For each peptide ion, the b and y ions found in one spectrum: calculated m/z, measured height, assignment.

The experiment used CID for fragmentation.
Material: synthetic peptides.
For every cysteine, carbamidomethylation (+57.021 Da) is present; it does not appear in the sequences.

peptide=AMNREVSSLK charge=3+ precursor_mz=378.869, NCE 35
203.08	6	b2
237.12	1	b4²⁺
301.64	4	b5²⁺
347.23	2	y3
351.17	9	b6²⁺
409.74	2	y7²⁺
434.26	17	y4
466.76	100	y8²⁺
532.28	28	y9²⁺
602.27	2	b5

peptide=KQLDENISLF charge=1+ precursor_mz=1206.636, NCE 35
370.24	2	b3
485.27	11	b4
614.31	9	b5
728.36	8	b6
841.44	52	b7
928.47	22	b8
950.48	2	y8
1041.56	100	b9
1078.54	3	y9

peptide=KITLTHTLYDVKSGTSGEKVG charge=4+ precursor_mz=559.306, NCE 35
175.11	2	y2
228.66	2	b4²⁺
242.19	4	b2
303.20	2	y3
339.18	4	y7²⁺
347.72	4	b6²⁺
367.69	2	y8²⁺
396.22	2	b10³⁺
398.24	13	b7²⁺
411.20	4	y9²⁺
429.24	2	b11³⁺
432.25	6	y4
442.89	2	y13³⁺
454.78	15	b8²⁺
456.32	11	b4
471.94	4	b12³⁺
475.25	9	y10²⁺
480.58	2	y14³⁺
489.27	11	y5
500.95	9	b13³⁺
514.27	6	y15³⁺
524.79	100	y11²⁺
536.31	47	b9²⁺
576.30	15	y6
582.30	11	y12²⁺
593.83	32	b10²⁺
631.33	6	y18³⁺
643.36	13	b11²⁺
644.67	4	b18³⁺
663.83	51	y13²⁺
665.01	70	y19³⁺
677.35	11	y7
687.37	13	b19³⁺
694.42	11	b6
702.71	96	y20³⁺
707.41	9	b12²⁺
720.37	30	y14²⁺
734.37	9	y8
750.92	6	b13²⁺
770.90	23	y15²⁺
795.47	2	b7
821.40	17	y9
839.43	2	y16²⁺
873.48	4	b16²⁺
889.95	2	y17²⁺
901.99	4	b17²⁺
946.49	4	y18²⁺
966.51	13	b18²⁺

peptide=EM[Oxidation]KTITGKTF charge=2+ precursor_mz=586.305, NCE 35
267.13	57	y2
452.25	29	y4
453.24	14	b8²⁺
503.77	100	b9²⁺
521.78	43	y9²⁺
553.30	57	y5
666.38	14	y6
767.43	29	y7
895.52	29	y8
905.48	57	b8

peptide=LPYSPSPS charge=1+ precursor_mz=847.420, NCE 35
290.13	5	y3
374.21	8	b3
387.19	64	y4
461.24	59	b4
474.22	46	y5
558.29	11	b5
637.28	8	y6
645.32	100	b6
734.34	54	y7
742.38	10	b7

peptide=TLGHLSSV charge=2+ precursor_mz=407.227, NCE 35
118.09	3	y1
205.12	16	y2
215.14	29	b2
292.15	4	y3
348.69	5	b7²⁺
356.70	5	y7²⁺
522.30	9	b5
599.31	100	y6
609.34	21	b6
696.37	27	b7
712.40	3	y7

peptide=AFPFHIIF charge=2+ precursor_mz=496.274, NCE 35
166.09	12	y1
219.11	22	b2
279.17	3	y2
357.19	1	b6²⁺
387.22	100	y6²⁺
413.73	14	b7²⁺
460.76	2	y7²⁺
600.29	1	b5
676.38	2	y5
713.38	3	b6
773.43	68	y6
826.46	27	b7

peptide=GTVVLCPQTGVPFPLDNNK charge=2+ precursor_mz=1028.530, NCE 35
357.21	2	b4
375.20	2	y3
470.30	3	b5
490.23	4	y4
603.31	1	y5
630.33	9	b6
700.36	46	y6
713.87	6	y13²⁺
727.38	1	b7
793.89	13	y14²⁺
847.43	2	y7
850.43	6	y15²⁺
855.44	5	b8
899.96	8	y16²⁺
944.48	100	y8
949.50	2	y17²⁺
956.49	5	b9
1013.51	2	b10
1043.55	4	y9
1100.57	14	y10
1112.58	38	b11
1201.62	9	y11
1209.63	1	b12
1329.68	1	y12
1356.70	29	b13
1426.73	61	y13
1566.83	4	b15
1586.76	18	y14
1681.86	3	b16
1699.85	4	y15
1795.90	1	b17

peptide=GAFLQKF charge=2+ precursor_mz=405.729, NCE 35
129.07	9	b2
166.09	61	y1
276.13	23	b3
294.18	13	y2
323.19	13	b6²⁺
341.70	100	y5²⁺
377.22	5	y6²⁺
389.22	30	b4
422.24	33	y3
517.28	22	b5
535.32	38	y4
645.37	56	b6
682.39	29	y5

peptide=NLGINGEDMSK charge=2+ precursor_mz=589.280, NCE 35
228.13	28	b2
234.14	4	y2
285.16	27	b3
365.19	4	y3
390.66	2	y7²⁺
398.24	19	b4
447.21	2	y8²⁺
475.72	4	y9²⁺
480.21	10	y4
512.28	6	b5
532.26	20	y10²⁺
569.30	2	b6
609.25	1	y5
666.28	17	y6
698.35	2	b7
780.32	60	y7
813.37	2	b8
893.40	13	y8
944.41	2	b9
950.42	100	y9
1031.45	4	b10

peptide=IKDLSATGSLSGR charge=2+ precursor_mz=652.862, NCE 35
232.14	2	y2
242.19	11	b2
319.17	8	y3
339.18	4	y7²⁺
357.21	19	b3
365.21	1	b7²⁺
374.70	2	y8²⁺
393.72	1	b8²⁺
432.26	6	y4
470.30	16	b4
474.76	2	y10²⁺
519.29	12	y5
532.27	1	y11²⁺
537.30	12	b11²⁺
557.33	11	b5
565.81	4	b12²⁺
576.31	41	y6
596.32	55	y12²⁺
628.37	21	b6
677.36	45	y7
729.41	15	b7
748.39	50	y8
786.44	6	b8
835.43	83	y9
873.47	4	b9
948.51	37	y10
986.55	5	b10
1063.54	100	y11
1073.58	3	b11
1130.61	3	b12